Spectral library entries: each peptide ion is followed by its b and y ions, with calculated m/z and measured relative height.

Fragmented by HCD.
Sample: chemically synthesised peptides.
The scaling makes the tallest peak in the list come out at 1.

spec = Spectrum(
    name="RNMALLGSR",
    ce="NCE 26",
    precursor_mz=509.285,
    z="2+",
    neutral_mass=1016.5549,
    mzs=[861.46, 175.12, 843.45, 699.40, 586.31, 756.42, 747.42, 473.23, 616.38, 432.26, 271.15],
    intensities=[1.00, 0.90, 0.72, 0.67, 0.54, 0.40, 0.28, 0.15, 0.12, 0.12, 0.07],
    annotation=["y8", "y1", "b8", "b6", "b5", "b7", "y7", "b4", "y6", "y4", "b2"]
)

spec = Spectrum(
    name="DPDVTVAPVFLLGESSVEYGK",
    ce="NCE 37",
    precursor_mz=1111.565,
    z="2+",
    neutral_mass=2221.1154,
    mzs=[328.11, 213.09, 427.18, 528.23, 367.20, 955.44, 769.37, 496.24, 204.13, 1068.52, 1524.79, 682.34, 698.34, 595.31, 898.42, 1328.67, 1181.60, 1595.83, 147.11, 894.46, 1795.95, 1427.74, 1694.90, 798.42],
    intensities=[1.00, 0.63, 0.22, 0.20, 0.17, 0.16, 0.13, 0.12, 0.10, 0.08, 0.07, 0.07, 0.06, 0.05, 0.04, 0.04, 0.03, 0.03, 0.03, 0.02, 0.01, 0.01, 0.01, 0.01],
    annotation=["b3", "b2", "b4", "b5", "y3", "y9", "y7", "y4", "y2", "y10", "y14", "y6", "b7", "y5", "y8", "y12", "y11", "y15", "y1", "b9", "y17", "y13", "y16", "y15++"]
)

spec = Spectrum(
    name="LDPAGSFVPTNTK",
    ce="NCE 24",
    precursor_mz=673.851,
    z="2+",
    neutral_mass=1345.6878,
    mzs=[559.80, 560.30, 950.49, 806.44, 787.40, 229.12, 617.31, 659.37, 1118.58, 1021.53, 893.47, 147.11, 541.26, 454.23, 688.33, 397.21, 326.17, 463.25, 248.16],
    intensities=[1.00, 0.58, 0.10, 0.05, 0.05, 0.05, 0.05, 0.04, 0.04, 0.03, 0.03, 0.03, 0.03, 0.02, 0.02, 0.02, 0.01, 0.01, 0.01],
    annotation=["y11++", "y5", "y9", "y7", "b8", "b2", "y12++", "y6", "y11", "y10", "y8", "y1", "b6", "b5", "b7", "b4", "b3", "y4", "y2"]
)

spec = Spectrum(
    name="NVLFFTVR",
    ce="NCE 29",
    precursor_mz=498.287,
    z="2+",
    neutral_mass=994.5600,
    mzs=[782.46, 669.37, 214.12, 522.30, 327.20, 175.12, 375.24, 274.19],
    intensities=[1.00, 0.63, 0.40, 0.25, 0.13, 0.09, 0.05, 0.01],
    annotation=["y6", "y5", "b2", "y4", "b3", "y1", "y3", "y2"]
)

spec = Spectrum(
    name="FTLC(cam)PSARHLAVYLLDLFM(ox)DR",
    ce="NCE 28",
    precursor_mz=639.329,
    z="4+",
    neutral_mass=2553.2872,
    mzs=[758.89, 677.36, 812.36, 584.25, 815.43, 929.49, 627.82, 697.33, 437.18, 925.44, 592.31, 349.17, 678.36, 292.63, 871.97, 506.26, 175.12, 249.12, 535.76, 463.23, 290.15, 619.99],
    intensities=[1.00, 0.79, 0.60, 0.59, 0.56, 0.51, 0.34, 0.22, 0.21, 0.15, 0.11, 0.10, 0.09, 0.09, 0.08, 0.08, 0.07, 0.07, 0.06, 0.05, 0.05, 0.04],
    annotation=["b13++", "b12++", "y6", "y4", "b14++", "b16++", "b11++", "y5", "y3", "y7", "b10++", "y5++", "y17+++", "y4++", "b15++", "b13+++", "y1", "b2", "b9++", "y7++", "y2", "b16+++"]
)

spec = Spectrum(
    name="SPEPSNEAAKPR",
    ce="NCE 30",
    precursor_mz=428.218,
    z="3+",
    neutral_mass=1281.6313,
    mzs=[485.26, 185.09, 542.34, 272.17, 436.73, 471.30, 400.27, 785.43, 393.22, 314.13, 671.38, 271.67, 549.78, 175.12, 236.16, 612.26],
    intensities=[1.00, 0.30, 0.26, 0.22, 0.20, 0.19, 0.12, 0.10, 0.08, 0.08, 0.06, 0.05, 0.05, 0.04, 0.02, 0.02],
    annotation=["y9++", "b2", "y5", "y2", "y8++", "y4", "y3", "y7", "y7++", "b3", "y6", "y5++", "y10++", "y1", "y4++", "b6"]
)